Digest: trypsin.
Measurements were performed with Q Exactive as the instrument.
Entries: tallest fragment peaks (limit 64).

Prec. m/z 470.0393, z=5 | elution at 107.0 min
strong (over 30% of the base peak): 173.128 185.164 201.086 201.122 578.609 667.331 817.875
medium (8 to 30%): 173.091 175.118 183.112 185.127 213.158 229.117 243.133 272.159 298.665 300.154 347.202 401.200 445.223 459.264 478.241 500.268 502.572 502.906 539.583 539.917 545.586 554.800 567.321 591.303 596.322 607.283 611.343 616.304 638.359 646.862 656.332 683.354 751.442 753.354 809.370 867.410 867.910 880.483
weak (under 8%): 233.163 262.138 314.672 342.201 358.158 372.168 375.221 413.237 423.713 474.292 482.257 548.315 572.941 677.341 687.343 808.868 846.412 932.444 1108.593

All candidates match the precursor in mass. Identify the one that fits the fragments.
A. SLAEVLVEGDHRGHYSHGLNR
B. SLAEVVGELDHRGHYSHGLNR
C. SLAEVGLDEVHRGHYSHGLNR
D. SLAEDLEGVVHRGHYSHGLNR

A

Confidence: confident
Ions assigned: {"y1": 175.12, "y4": 459.26, "y5": 596.32, "y5++": 298.67, "y6": 683.35, "y7": 846.41, "y7++": 423.71, "y11++": 667.33, "y11+++": 445.22, "y13++": 753.35, "y13+++": 502.57, "y14++": 817.88, "y14+++": 545.59, "y15++": 867.41, "y15+++": 578.61, "y16+++": 616.30, "b2": 201.12, "b3": 272.16, "b4": 401.20, "b5": 500.27, "y14-H2O++": 808.87, "y14-NH3++": 809.37, "b2-H2O": 183.11, "b5-H2O": 482.26, "a2": 173.13, "internal AE-CO": 173.09, "internal LA": 185.13, "internal VL-CO": 185.16, "internal AE": 201.09, "internal VL": 213.16, "internal EV": 229.12, "internal AEV": 300.15, "internal EVL": 342.20, "internal LAEV": 413.24, "y13+++ isotope": 502.91, "y15++ isotope": 867.91}